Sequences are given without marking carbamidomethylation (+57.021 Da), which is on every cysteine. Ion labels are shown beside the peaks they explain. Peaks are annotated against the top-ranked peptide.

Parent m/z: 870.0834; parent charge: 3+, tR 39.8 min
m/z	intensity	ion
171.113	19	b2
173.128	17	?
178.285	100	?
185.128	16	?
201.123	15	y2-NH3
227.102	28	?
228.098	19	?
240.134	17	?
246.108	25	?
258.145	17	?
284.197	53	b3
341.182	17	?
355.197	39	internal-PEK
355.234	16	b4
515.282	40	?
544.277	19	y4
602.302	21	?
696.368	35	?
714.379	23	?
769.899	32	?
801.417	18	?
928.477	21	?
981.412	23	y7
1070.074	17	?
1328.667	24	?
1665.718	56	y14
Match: GLLAFSPEKPGTTEAQCNYYYAK - probable
Elemental formula: C118H174N28O37S
Calculated monoisotopic mass: 2607.2315 Da
Precursor mass error: -1.2 ppm
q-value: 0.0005
Protein: Soluble lytic murein transglycosylase (slt, P0AGC4)
Protein positions: 117-139
Protein's organism: Escherichia coli
Residues whose order the peaks leave open: G1-L2, F5-K9, P10-Q16, C17-Y19, Y20-K23

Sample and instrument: Taxonomy: Escherichia coli. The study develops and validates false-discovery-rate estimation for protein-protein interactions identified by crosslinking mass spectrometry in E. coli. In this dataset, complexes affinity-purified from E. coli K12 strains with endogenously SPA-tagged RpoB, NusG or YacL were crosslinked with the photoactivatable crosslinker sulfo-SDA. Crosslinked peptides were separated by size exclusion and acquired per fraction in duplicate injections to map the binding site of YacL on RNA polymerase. Anti-FLAG pulldown with TEV elution; sulfo-SDA crosslinking (50-1000 µM) with UV stimulation at 365 nm; LysC/trypsin digestion; Superdex peptide SEC fractionation; nanoLC on 50 cm EASY-Spray C18; Orbitrap Fusion Lumos DDA with HCD; xiSEARCH. Digest: trypsin. The instrument was Orbitrap Fusion Lumos.